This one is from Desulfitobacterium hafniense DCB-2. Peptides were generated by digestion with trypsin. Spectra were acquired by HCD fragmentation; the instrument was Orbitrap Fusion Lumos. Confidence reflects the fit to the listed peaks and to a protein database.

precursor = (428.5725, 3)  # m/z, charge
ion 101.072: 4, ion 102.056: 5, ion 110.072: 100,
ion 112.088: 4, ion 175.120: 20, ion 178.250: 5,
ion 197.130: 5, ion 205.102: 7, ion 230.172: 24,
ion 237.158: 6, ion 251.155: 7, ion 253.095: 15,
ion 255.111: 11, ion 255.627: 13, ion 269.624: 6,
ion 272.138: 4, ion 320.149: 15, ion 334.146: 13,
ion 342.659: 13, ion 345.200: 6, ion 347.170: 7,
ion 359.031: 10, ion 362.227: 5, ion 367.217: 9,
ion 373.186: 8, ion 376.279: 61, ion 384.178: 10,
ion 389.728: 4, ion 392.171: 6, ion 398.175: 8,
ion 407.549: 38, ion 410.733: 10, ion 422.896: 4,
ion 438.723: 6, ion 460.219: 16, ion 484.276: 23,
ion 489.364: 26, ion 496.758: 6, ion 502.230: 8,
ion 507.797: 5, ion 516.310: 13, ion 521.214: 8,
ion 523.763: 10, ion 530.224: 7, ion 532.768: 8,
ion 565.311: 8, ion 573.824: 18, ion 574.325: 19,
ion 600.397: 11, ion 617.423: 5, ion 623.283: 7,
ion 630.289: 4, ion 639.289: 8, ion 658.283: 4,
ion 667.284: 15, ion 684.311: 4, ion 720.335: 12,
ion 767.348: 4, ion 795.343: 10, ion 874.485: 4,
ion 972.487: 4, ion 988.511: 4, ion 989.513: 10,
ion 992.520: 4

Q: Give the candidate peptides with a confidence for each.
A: {"HDREEQLK[+229.1629]": 0.99}

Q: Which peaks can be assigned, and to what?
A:
- 101.072: imm Q
- 102.056: imm E
- 110.072: imm H
- 112.088: imm R-NH3
- 205.102: b3²⁺
- 230.172: intact tag
- 253.095: b2
- 269.624: b4²⁺
- 272.138: int. DR
- 334.146: b5²⁺
- 376.279: y1
- 392.171: b3-NH3
- 398.175: b6²⁺
- 422.896: precursor-NH3³⁺
- 489.364: y2
- 507.797: y6-NH3²⁺
- 516.310: y6²⁺
- 521.214: b4-NH3
- 530.224: int. DREE
- 565.311: y7-NH3²⁺
- 573.824: y7²⁺
- 574.325: y7²⁺ M+1
- 600.397: y3-NH3
- 617.423: y3
- 639.289: a5
- 667.284: b5
- 767.348: a6
- 795.343: b6

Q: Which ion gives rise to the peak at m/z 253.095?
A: The m/z 253.095 peak is b2, meaning the first 2 residues (HD), charge 1+.